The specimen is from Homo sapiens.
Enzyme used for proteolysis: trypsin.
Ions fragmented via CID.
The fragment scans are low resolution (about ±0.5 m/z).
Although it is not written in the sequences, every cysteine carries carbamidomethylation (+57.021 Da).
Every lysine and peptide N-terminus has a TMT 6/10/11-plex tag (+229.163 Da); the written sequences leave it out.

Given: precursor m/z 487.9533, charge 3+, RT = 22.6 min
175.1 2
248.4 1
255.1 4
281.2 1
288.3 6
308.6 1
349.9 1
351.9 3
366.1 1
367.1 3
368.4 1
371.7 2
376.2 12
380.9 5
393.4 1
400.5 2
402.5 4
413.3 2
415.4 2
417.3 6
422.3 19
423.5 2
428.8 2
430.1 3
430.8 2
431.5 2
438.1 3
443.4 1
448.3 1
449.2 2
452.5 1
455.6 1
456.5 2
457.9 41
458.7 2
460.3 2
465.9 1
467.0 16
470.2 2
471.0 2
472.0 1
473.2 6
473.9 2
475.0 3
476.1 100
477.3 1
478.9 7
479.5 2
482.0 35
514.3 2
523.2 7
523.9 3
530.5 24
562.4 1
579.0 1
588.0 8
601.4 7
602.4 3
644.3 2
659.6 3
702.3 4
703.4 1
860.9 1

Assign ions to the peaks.
288.3 [y2 +IR] | 417.3 [y3 +E] | 530.5 [y4 +I] | 601.4 [y5 +A] | 702.3 [y6 +T] | 351.9 [y6(2+)] | 659.6 [b5] | 380.9 [b6(2+) +T] | 467.0 [b8(2+) +TA] | 588.0 [b10(2+) +IE] | 644.3 [b11(2+) +I] | 422.3 [b7-H2O(2+)] | 457.9 [b8-H2O(2+)] | 602.4 [y5 M+1] | 703.4 [y6 M+1]

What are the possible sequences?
{"TVASATTAIEIR": 0.99}

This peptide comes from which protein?
RalBP1-associated Eps domain-containing protein 1 (REPS1, Q96D71), residues 258 to 269.

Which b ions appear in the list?
b5, b6, b8, b10 and b11.